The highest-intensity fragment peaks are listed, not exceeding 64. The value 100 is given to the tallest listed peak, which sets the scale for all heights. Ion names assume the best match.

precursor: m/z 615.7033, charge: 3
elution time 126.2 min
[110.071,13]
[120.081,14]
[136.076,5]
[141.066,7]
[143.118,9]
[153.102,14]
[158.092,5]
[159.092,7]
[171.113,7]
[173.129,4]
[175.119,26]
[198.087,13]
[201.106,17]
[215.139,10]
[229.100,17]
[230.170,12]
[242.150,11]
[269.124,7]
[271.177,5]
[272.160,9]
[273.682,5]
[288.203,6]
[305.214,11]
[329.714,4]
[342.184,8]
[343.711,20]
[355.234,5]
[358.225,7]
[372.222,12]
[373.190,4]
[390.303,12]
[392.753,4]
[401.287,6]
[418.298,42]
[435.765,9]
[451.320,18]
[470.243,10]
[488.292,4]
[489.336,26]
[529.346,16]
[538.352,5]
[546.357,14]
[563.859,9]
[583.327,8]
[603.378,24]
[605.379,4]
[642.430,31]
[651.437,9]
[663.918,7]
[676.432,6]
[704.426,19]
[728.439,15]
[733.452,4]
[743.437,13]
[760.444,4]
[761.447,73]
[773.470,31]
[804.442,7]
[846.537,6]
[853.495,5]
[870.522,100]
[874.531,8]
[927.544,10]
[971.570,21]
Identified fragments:
  175.119 y1
  288.203 y2
  401.287 y3
  529.346 y4
  642.430 y5
  773.470 y6
  870.522 y7
  435.765 y7^2
  971.570 y8
  418.298 b1
  489.336 b2
  546.357 b3
  603.378 b4
  704.426 b5
  761.447 b6
  874.531 b7
  158.092 y1-17
  271.177 y2-17
  853.495 y7-17
  743.437 b6-18
  390.303 a1
  676.432 a5
  733.452 a6
  846.537 a7
  143.118 int GI-28
  171.113 int GI
  201.106 int PM-28
  215.139 int IT
  229.100 int PM
  242.150 int LQ
  272.160 int TGI
  342.184 int PML
  355.234 int LQL
  373.190 int MLQ
  470.243 int PMLQ
  583.327 int PMLQL
  305.214 cleaved tag
Ranking:
* [TMTpro]-IAGGTGITPMLQLIR	near certain
PTMs: a TMTpro tag on the N-terminus; Molecular formula: C76[13C]7H146N20[15N]2O22S; Precursor error: +0.1 ppm; Matched intensity: 72%; Backbone bonds with an ion: 14 of 14; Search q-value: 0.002; Precursor neutral mass: 1844.088 Da; Order taken from the database: none

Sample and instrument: Derived from Homo sapiens. The digest was prepared with trypsin. MS instrument: Orbitrap Exploris 480 | fragmentation: HCD.